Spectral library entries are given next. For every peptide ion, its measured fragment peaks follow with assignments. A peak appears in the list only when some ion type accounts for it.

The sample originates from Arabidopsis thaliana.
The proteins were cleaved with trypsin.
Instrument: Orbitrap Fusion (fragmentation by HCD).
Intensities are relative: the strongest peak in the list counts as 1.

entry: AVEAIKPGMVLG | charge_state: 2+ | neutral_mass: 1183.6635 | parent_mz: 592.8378
#ProductMz,Relative intensity,Ion
86.096,0.49,imm. L/I
143.118,1.00,a2
171.113,0.63,b2
173.092,0.07,internal EA-CO
189.123,0.48,y2
201.087,0.12,internal EA
286.123,0.18,internal PGM
300.156,0.29,b3
314.170,0.06,internal EAI
371.194,0.44,b4
385.193,0.31,internal PGMV
414.217,0.18,internal KPGM
456.283,0.07,a5
484.276,0.19,b5
498.277,0.18,internal PGMVL
573.308,0.56,y6
701.400,0.29,y7
814.488,0.12,y8
885.523,0.19,y9
897.490,0.23,b9
996.554,0.38,b10
1014.566,0.30,y10
Chance of being right: 0.99

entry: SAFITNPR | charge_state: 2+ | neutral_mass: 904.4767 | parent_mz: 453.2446
#ProductMz,Relative intensity,Ion
86.096,0.34,imm. L/I
87.055,0.05,imm. N
120.080,1.00,imm. F
131.081,0.47,a2
159.076,0.21,b2
175.119,0.07,y1
216.097,0.08,internal TN
233.164,0.28,internal FI-CO
255.144,0.19,y2-NH3
261.158,0.04,internal FI
272.172,0.10,y2
306.143,0.13,b3
365.205,0.05,y6-H2O²⁺
369.190,0.06,y3-NH3
386.214,0.08,y3
487.261,0.90,y4
600.344,0.59,y5
747.413,0.39,y6
Chance of being right: 0.99